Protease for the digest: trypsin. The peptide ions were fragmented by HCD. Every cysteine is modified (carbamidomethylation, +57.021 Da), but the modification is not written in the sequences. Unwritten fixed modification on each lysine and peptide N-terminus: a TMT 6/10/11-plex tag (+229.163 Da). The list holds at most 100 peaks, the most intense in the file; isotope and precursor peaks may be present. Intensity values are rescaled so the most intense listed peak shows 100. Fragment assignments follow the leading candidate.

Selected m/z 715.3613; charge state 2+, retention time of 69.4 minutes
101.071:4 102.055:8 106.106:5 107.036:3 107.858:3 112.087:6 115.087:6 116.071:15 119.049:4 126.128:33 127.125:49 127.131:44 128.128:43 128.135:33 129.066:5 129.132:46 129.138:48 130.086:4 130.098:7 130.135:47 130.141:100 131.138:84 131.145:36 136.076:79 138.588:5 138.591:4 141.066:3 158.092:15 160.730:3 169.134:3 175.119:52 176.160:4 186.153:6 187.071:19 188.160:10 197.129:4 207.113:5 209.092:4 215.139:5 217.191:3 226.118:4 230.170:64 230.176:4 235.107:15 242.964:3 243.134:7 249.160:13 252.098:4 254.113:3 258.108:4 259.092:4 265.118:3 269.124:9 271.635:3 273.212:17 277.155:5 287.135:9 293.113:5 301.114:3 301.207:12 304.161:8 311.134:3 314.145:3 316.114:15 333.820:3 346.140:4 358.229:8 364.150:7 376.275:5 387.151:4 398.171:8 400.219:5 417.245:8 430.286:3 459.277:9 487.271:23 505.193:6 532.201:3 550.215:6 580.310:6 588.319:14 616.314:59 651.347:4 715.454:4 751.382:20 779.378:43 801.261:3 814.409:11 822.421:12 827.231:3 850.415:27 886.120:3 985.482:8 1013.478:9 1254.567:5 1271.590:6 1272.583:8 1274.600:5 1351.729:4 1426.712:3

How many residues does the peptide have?
10 residues long.

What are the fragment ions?
175.119 (y1) | 304.161 (y2) | 417.245 (y3) | 580.310 (y4) | 651.347 (y5) | 814.409 (y6) | 301.207 (b1) | 358.229 (b2) | 487.271 (b3) | 616.314 (b4) | 779.378 (b5) | 850.415 (b6) | 1013.478 (b7) | 158.092 (y1-NH3) | 287.135 (y2-NH3) | 400.219 (y3-NH3) | 273.212 (a1) | 459.277 (a3) | 588.319 (a4) | 751.382 (a5) | 822.421 (a6) | 985.482 (a7) | 187.071 (internal GE) | 207.113 (internal YA-CO) | 215.139 (internal LE-CO) | 235.107 (internal YA) | 243.134 (internal LE) | 249.160 (internal YL-CO) | 259.092 (internal EE) | 265.118 (internal EY-CO) | 277.155 (internal YL) | 293.113 (internal EY) | 316.114 (internal GEE) | 346.140 (internal EYA-H2O) | 364.150 (internal EYA) | 398.171 (internal YAY) | 102.055 (imm E) | 112.087 (imm R-NH3) | 136.076 (imm Y) | 230.170 (cleaved tag) | 126.128 (reporter) | 127.125 (reporter) | 127.131 (reporter) | 128.128 (reporter) | 128.135 (reporter) | 129.132 (reporter) | 129.138 (reporter) | 130.135 (reporter) | 130.141 (reporter) | 131.138 (reporter) | 131.145 (reporter)

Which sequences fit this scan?
AGEEYAYLER
Posterior probability: 99%

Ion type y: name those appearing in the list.
y1, y2, y3, y4, y5 and y6.